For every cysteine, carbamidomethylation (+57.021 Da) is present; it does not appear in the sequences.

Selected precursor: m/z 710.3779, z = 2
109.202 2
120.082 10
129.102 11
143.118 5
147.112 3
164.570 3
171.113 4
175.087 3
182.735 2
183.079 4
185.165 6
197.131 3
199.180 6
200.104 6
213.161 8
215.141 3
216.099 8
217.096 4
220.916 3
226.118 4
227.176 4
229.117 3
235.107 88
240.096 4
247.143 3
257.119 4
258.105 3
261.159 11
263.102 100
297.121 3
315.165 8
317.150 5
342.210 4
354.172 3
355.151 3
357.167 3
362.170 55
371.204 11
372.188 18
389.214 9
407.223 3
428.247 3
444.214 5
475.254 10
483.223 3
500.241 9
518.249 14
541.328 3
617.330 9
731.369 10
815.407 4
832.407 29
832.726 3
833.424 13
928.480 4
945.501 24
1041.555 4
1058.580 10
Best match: DFVLITNVEQNK [99%]
Calculated monoisotopic mass: 1418.7405 Da
Precursor error: +0.5 ppm
Matched intensity: 82%
Bonds covered: 10 of 11
Order taken from the database: D1-F2
Annotated peaks:
109.202 2 ?
120.082 10 F immonium
129.102 11 y1-H2O
143.118 5 ?
147.112 3 y1
164.570 3 ?
171.113 4 ?
175.087 3 ?
182.735 2 ?
183.079 4 ?
185.165 6 internal VL-CO
197.131 3 ?
199.180 6 internal LI-CO
200.104 6 ?
213.161 8 internal VL
215.141 3 internal IT
216.099 8 internal TN
217.096 4 ?
220.916 3 ?
226.118 4 ?
227.176 4 internal LI
229.117 3 internal VE
235.107 88 a2
240.096 4 ?
247.143 3 internal FV
257.119 4 ?
258.105 3 ?
261.159 11 y2
263.102 100 b2
297.121 3 ?
315.165 8 internal TNV
317.150 5 ?
342.210 4 ?
354.172 3 ?
355.151 3 ?
357.167 3 ?
362.170 55 b3
371.204 11 y3-H2O
372.188 18 y3-NH3
389.214 9 y3
407.223 3 ?
428.247 3 internal ITNV
444.214 5 ?
475.254 10 b4
483.223 3 ?
500.241 9 y4-H2O
518.249 14 y4
541.328 3 ?
617.330 9 y5
731.369 10 y6
815.407 4 ?
832.407 29 y7
832.726 3 ?
833.424 13 ?
928.480 4 y8-NH3
945.501 24 y8
1041.555 4 y9-NH3
1058.580 10 y9

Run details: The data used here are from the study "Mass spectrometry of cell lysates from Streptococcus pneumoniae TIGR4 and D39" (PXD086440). The study's record names Streptococcus pneumoniae TIGR4 and Streptococcus pneumoniae D39. The proteins underwent trypsin digestion. Acquisition instrument: Q Exactive HF.